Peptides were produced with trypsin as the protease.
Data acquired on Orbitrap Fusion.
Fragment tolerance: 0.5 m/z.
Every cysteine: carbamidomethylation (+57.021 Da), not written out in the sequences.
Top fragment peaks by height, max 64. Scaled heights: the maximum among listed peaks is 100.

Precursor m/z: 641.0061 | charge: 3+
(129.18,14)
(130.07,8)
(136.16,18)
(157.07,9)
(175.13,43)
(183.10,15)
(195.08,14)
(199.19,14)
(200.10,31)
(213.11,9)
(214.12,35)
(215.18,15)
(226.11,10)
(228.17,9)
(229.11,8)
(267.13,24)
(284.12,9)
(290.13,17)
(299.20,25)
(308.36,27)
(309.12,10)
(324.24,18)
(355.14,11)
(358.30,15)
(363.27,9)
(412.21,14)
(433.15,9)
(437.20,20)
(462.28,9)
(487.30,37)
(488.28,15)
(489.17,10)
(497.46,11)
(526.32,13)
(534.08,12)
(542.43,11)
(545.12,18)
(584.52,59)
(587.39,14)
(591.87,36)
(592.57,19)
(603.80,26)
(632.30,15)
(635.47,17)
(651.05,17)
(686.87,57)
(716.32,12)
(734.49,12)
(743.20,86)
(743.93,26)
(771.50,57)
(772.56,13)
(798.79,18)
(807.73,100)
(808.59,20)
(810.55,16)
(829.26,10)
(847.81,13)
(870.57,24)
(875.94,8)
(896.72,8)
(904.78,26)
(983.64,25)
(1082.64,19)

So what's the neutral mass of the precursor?
1919.996 Da, where the mass equals 3 times (m/z − 1.00728).

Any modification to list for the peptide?
No, there is none to report.

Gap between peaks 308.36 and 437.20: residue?
The peaks are 128.84 apart, matching glutamate (E) with residue mass 129.04.

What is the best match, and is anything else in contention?
IGHEIAVIDRDATAFHR
Reliability: 0.99
Lower-ranked matches: none in contention

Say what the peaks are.
175.13 (y1), 487.30 (y8 2+), 545.12 (y9 2+), 651.05 (y11 2+), 743.20 (y13 2+), 807.73 (y14 2+), 875.94 (y15 2+), 584.52 (y15 3+), 904.78 (y16 2+), 308.36 (b3), 437.20 (b4), 290.13 (b3-H2O), 157.07 (y1-H2O or y2 2+)

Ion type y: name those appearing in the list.
y1, y8, y9, y11, y13, y14, y15 and y16.

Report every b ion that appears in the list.
b3 and b4.

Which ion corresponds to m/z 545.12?
The peak at m/z 545.12 comes from y9 2+, that is, the last 9 residues (DRDATAFHR), charge 2+.

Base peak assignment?
m/z 807.73 = y14 2+; the last 14 residues (EIAVIDRDATAFHR), charge 2+.